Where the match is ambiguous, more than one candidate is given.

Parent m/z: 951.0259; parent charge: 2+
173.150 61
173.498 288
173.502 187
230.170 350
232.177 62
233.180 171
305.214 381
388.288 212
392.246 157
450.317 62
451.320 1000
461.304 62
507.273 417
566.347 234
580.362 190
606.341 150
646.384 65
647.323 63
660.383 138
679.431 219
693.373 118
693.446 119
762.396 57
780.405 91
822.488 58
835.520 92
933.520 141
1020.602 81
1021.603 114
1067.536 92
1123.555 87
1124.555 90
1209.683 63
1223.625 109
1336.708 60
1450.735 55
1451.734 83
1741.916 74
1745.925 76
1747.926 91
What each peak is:
y1+ +K[TMTpro]	451.320
y2+ +D	566.347
y3+ +I	679.431
y5+ +GV	835.520
y7+ +GQ	1020.602
b1+ +[TMTpro]-S	392.246
b2+ +D	507.273
b3+ +V	606.341
b4+ +S	693.373
b5+ +S	780.405
b9+	1123.555
b12+ +VID	1450.735
b5-H2O+	762.396
cleaved tag	305.214
b9+ isotope	1124.555
b12+ isotope	1451.734
Possible identities: {"[TMTpro]-SDVSSTGQGVIDK[TMTpro]": "99%"}
Formula: C68[13C]14H139N17[15N]4O29; Precursor mass error: -1.4 ppm; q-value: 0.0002; From protein: Nuclear receptor coactivator 2 (Ncoa2, Q9WUI9); Location: 100-112; Organism: Rattus norvegicus; Observed mass: 1900.037 Da

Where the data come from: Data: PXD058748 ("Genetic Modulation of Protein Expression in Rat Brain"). Species of origin: Rattus norvegicus. Proteins were subjected to digestion with trypsin. MS2 spectra: HCD, acquired on Orbitrap Fusion.